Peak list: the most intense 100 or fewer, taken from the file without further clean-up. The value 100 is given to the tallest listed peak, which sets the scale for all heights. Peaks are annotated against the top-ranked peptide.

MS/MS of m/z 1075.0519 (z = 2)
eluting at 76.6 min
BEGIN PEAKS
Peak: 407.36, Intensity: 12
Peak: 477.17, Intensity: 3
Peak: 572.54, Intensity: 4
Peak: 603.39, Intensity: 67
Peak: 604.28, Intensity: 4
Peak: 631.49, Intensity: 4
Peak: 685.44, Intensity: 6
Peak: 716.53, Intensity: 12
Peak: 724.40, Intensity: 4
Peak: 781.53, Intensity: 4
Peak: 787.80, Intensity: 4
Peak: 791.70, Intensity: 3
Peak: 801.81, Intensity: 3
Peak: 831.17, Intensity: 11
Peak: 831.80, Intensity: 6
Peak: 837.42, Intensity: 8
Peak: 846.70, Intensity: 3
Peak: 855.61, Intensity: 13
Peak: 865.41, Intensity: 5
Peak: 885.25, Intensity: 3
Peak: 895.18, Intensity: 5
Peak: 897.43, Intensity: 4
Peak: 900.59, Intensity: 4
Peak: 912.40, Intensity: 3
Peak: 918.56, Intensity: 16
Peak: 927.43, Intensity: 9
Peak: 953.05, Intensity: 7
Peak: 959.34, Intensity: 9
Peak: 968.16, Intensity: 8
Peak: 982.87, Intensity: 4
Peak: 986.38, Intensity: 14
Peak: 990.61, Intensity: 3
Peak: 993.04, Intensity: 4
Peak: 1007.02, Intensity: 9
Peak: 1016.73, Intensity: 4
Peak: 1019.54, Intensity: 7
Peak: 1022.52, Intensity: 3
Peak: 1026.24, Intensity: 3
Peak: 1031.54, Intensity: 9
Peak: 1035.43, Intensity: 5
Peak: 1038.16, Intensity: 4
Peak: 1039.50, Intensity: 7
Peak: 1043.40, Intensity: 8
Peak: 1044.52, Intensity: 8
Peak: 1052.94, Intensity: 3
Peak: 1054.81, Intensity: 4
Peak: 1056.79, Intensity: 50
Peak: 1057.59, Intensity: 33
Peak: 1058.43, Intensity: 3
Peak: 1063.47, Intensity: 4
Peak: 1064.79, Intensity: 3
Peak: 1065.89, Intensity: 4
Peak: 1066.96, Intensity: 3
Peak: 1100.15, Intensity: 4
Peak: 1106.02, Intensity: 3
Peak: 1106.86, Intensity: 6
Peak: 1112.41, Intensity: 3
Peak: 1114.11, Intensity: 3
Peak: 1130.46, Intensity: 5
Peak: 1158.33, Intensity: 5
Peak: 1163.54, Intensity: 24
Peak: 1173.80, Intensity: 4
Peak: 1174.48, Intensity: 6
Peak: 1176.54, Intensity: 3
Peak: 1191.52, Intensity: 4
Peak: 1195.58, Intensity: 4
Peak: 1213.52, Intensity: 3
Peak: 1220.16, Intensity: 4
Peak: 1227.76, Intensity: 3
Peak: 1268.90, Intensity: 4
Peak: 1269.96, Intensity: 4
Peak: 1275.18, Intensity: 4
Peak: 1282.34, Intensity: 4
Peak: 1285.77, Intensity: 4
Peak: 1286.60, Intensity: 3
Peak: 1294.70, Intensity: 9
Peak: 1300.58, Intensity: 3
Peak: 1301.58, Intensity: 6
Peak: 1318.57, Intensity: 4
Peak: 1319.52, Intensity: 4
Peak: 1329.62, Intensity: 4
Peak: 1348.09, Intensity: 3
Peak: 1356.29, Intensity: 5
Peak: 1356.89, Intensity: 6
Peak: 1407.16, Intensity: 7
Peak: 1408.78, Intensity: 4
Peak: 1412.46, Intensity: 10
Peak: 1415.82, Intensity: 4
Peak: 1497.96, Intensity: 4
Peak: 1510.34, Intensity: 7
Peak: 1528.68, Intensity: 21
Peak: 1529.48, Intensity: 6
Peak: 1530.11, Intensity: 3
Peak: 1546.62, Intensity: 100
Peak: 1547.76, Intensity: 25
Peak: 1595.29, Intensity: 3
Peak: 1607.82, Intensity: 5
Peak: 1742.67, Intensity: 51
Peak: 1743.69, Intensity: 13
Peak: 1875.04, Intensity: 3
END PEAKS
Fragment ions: 407.36 is y3+, 603.39 is y5+, 716.53 is y6+, 831.17 is y7+, 918.56 is y8+, 1019.54 is y9+, 1163.54 is y11+, 1294.70 is y12+, 1607.82 is y15+, 959.34 is y18++, 855.61 is b8+, 986.38 is b9+, 1043.40 is b10+, 1318.57 is b13+, 1546.62 is b15+, 1742.67 is b17+, 724.40 is b7-H2O+, 837.42 is b8-H2O+, 1415.82 is b14-H2O+, 1528.68 is b15-H2O+, 604.28 is y5+ isotope, 1319.52 is b13+ isotope, 1547.76 is b15+ isotope, 1743.69 is b17+ isotope
Best candidate: MTPIVSIIMGSTSDLPVMEK
Probability: 0.99
Also possible: none found
Molecular formula: C93H161N21O30S3; Theoretical neutral mass: 2148.0880 Da; Explained intensity: 51%; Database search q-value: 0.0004; Species: Bacteroides thetaiotaomicron; Neutral mass: 2148.089 Da; Order not fixed by the main ion series: M1-T2, P3-V5, S6-I8, P16-V17, M18-K20

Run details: Organism(s): Bacteroides thetaiotaomicron. Sample conditions: strain: 3731. The proteins were cleaved with trypsin. Fragment spectra were generated by CID and measured on LTQ Orbitrap Classic. Fragment m/z values are accurate only to about 0.5.